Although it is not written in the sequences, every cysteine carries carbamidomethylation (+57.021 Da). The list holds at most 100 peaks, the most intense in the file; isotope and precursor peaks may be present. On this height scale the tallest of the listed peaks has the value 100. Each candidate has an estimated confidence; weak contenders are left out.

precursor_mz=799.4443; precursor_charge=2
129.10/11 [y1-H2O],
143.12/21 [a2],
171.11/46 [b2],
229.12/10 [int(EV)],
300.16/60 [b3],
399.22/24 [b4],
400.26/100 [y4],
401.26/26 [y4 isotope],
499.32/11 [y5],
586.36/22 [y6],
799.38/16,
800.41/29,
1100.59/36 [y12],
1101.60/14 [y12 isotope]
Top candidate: GLEVVDSGAAISVPVGK, probable, 90%
Chemical formula: C70H120N18O24
Bonds covered: 7 of 16
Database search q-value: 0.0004

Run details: Recorded for this sample: material: biological traces on historical clothing; extract: SDS-PAGE single band, trypsin digest. Protein digestion was performed with trypsin. The peptides were measured on Orbitrap Astral.